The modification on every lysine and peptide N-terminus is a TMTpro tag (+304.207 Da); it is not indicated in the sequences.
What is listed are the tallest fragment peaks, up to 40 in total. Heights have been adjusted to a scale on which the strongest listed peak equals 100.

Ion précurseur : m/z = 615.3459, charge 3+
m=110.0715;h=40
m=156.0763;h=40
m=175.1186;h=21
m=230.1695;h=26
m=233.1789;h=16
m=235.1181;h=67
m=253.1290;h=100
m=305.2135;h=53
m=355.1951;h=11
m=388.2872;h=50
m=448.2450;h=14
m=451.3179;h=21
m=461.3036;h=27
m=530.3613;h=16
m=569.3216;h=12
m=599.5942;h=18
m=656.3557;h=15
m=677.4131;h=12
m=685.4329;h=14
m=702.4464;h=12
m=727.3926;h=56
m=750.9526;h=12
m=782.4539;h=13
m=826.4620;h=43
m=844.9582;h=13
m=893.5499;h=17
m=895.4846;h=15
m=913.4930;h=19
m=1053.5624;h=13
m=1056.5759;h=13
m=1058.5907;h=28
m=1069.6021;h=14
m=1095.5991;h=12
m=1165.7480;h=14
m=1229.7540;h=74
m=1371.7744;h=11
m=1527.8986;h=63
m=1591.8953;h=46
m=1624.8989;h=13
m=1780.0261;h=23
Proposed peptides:
1. YTSAVSM[+15.9949]VKPH 0.99
Chemical formula: C70[13C]14H136N16[15N]4O23S | Monoisotopic mass: 1843.0159 Da | Error: -0.0 ppm | Share of listed intensity explained: 54% | Bond coverage: 8 of 10 | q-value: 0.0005 | Protein's organism: Mus musculus | Measured neutral mass: 1843.016 Da | Cleavage: one end was not made by the enzyme | Stretches of unproven order: Y1-T2, M7-V8
Fragment matches:
156.0763	y1
253.1290	y2
685.4329	y3
569.3216	b2
656.3557	b3
727.3926	b4
826.4620	b5
913.4930	b6
1591.8953	b9
235.1181	y2-H2O
895.4846	b6-H2O
1095.5991	b8-CH4SO
1527.8986	b9-CH4SO
110.0715	immonium H
305.2135	whole tag

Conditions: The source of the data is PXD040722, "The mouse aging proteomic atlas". The sample derives from Mus musculus. Conditions of this sample: strain: C57BL/6J; genotype: wild type; mixed in run: ages 6, 15, 24 and 30 months. Digestion protease: trypsin. Mass spectrometer used: Orbitrap Fusion Lumos.